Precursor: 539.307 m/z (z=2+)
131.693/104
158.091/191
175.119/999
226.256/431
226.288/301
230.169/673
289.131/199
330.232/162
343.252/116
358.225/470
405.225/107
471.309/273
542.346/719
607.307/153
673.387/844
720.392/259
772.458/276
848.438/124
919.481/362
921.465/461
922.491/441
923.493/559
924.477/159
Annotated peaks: 175.119 -> y1 +R, 405.225 -> y3 +VM, 607.307 -> y5 +AM, 720.392 -> y6 +L, 358.225 -> b1 +[TMT6plex]-Q, 471.309 -> b2 +L, 542.346 -> b3 +A, 673.387 -> b4 +M, 772.458 -> b5 +V, 158.091 -> y1-NH3, 289.131 -> y2-NH3, 330.232 -> a1, 230.169 -> tag ion
What it could be:
#1 [TMT6plex]-QLAMVMR: 99%
PTMs: a TMT 6/10/11-plex tag on the N-terminus | Explained intensity: 64% | Cleavages seen: 6 of 6 | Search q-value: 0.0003 | Protein: Glia-derived nexin (SERPINE2, P07093) | Residues: 76-82 | Protein's organism: Homo sapiens | Neutral mass: 1076.599 Da

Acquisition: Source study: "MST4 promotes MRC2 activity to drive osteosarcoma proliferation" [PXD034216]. Species sampled: Homo sapiens. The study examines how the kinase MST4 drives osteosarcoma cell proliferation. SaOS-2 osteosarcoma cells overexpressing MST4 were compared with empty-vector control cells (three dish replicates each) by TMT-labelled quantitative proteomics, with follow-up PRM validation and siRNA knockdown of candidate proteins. Experimental condition: strain: SaOS-2; material: osteosarcoma cells; tmt mix: MST4 overexpression and empty vector control, three replicates each. enzyme=trypsin. How were the spectra acquired? On Orbitrap Fusion, using HCD.